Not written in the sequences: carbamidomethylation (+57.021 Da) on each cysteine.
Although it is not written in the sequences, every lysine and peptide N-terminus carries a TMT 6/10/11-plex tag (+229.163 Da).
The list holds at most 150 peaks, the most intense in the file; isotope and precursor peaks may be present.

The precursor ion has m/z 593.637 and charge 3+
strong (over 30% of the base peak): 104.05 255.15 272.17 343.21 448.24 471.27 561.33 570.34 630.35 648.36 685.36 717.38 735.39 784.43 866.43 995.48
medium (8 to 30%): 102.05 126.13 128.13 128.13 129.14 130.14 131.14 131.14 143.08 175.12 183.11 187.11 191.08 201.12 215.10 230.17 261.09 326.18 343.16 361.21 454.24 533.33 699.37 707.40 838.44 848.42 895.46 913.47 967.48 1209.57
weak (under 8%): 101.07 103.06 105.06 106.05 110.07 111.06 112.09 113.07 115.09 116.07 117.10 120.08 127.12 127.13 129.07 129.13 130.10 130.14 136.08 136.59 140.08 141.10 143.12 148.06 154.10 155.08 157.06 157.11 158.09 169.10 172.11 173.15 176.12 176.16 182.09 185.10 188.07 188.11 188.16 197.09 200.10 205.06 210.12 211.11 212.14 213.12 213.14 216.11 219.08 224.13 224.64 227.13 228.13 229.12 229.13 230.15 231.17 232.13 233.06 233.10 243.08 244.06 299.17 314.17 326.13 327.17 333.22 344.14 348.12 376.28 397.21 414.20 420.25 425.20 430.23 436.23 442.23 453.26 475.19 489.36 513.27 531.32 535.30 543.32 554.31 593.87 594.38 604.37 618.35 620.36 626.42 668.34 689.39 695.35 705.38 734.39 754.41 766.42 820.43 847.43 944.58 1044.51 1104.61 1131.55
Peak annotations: 175.12 y1 | 272.17 y2 | 136.59 y2++ | 343.21 y3 | 172.11 y3++ | 471.27 y4 | 570.34 y5 | 685.36 y6 | 784.43 y7 | 913.47 y8 | 1044.51 y9 | 1131.55 y10 | 361.21 b1 | 448.24 b2 | 561.33 b3 | 648.36 b4 | 735.39 b5 | 866.43 b6 | 995.48 b7 | 1209.57 b9 | 157.11 y1-H2O | 158.09 y1-NH3 | 255.15 y2-NH3 | 326.18 y3-NH3 | 453.26 y4-H2O | 454.24 y4-NH3 | 668.34 y6-NH3 | 766.42 y7-H2O | 895.46 y8-H2O | 430.23 b2-H2O | 543.32 b3-H2O | 630.35 b4-H2O | 717.38 b5-H2O | 848.42 b6-H2O | 333.22 a1 | 420.25 a2 | 533.33 a3 | 620.36 a4 | 707.40 a5 | 838.44 a6 | 967.48 a7 | 141.10 internal AP-CO | 169.10 internal AP | 183.11 internal SL-H2O | 187.11 internal VD-CO | 191.08 internal SM-CO | 200.10 internal QA | 201.12 internal SL | 211.11 internal EV-H2O | 215.10 internal VD | 219.08 internal SM | 228.13 internal VQ | 229.12 internal EV | 233.10 internal ME-CO | 243.08 internal ME-H2O | 261.09 internal ME | 299.17 internal VQA | 314.17 internal VDV | 326.13 internal EVD-H2O | 343.16 internal DVQ | 344.14 internal EVD | 348.12 internal SME | 414.20 internal DVQA | 442.23 internal VDVQ | 475.19 internal MEVD | 101.07 imm. Q | 102.05 imm. E | 104.05 imm. M | 112.09 imm. R-NH3 | 230.17 whole tag | 126.13 tag reporter | 127.12 tag reporter | 127.13 tag reporter | 128.13 tag reporter | 128.13 tag reporter | 129.13 tag reporter | 129.14 tag reporter | 130.14 tag reporter | 130.14 tag reporter | 131.14 tag reporter | 131.14 tag reporter | 103.06 imm. E M+1 | 105.06 imm. M M+1 | 176.12 y1 M+1 | 188.11 internal VD-CO M+1 | 216.11 internal VD M+1 | 231.17 whole tag M+1
Leading candidate: MSLSSMEVDVQAPR [very high]
Elemental formula: C71[13C]4H128N19[15N]O25S2
Backbone bonds with an ion: 13 of 13
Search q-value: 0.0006
Protein: Protein AHNAK2 (AHNAK2, Q8IVF2)

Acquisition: The sample is from Homo sapiens. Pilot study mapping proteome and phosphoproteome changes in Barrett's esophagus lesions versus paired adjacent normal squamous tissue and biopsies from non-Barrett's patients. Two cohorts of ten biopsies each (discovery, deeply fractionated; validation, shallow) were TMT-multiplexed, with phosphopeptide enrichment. Experimental condition: material: esophageal biopsy; multiplexed: Barrett's esophagus, paired adjacent normal and non-Barrett's control biopsies. The sample was digested using trypsin. Run on Q Exactive HF-X. The peak lists were processed by MaxQuant, which moves fragments of known charge to their 1+ m/z.